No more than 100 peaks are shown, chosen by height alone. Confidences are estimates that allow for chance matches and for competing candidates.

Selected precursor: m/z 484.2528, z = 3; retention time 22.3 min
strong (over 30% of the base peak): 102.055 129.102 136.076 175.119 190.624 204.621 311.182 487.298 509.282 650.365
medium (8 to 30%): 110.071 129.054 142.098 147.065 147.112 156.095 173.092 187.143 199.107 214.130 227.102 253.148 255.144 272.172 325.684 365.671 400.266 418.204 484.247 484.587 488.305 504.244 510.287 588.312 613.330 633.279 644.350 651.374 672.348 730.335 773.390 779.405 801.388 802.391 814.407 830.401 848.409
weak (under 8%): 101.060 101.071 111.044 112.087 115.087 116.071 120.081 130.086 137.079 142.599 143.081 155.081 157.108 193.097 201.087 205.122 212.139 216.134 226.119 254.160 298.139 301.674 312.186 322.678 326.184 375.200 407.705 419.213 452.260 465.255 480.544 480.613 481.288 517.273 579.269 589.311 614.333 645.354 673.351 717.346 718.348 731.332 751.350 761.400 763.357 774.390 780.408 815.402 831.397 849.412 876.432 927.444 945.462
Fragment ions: y1 at 175.119, y2 at 272.172, y3 at 400.266, y4 at 487.298, y5 at 650.365, y5 2+ at 325.684, y6 at 779.405, b2 at 254.160, b4 at 452.260, b5 at 509.282, b5 2+ at 255.144, b6 at 672.348, b7 at 801.388, y1-H2O at 157.108, y6-H2O at 761.400, a5 at 481.288, a6 at 644.350, a7 at 773.390, imm E at 102.055, imm R-NH3 at 112.087, imm Y at 136.076, imm Y isotope at 137.079, y5 2+ isotope at 326.184, y4 isotope at 488.305, b5 isotope at 510.287, a6 isotope at 645.354, y5 isotope at 651.374, b6 isotope at 673.351, a7 isotope at 774.390, y6 isotope at 780.408, b7 isotope at 802.391
First choice: RPPTGYEYSKPR
Confidence: secure
Mods: none | Chemical formula: C65H99N19O19 | Precursor error: +0.1 ppm | Share of listed intensity explained: 44% | Cleavages seen: 9 of 11 | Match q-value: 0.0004 | Source protein: LD46502p (qkr58E-3, Q95TJ8) | Protein positions: 267-278 | Species: Drosophila melanogaster | Measured neutral mass: 1449.737 Da | Order not shown by the fragments: R1-P2, P3-T4

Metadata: The sample was taken from Drosophila melanogaster. Digestion of the proteins employed trypsin. Spectra from Q Exactive, fragmentation method HCD.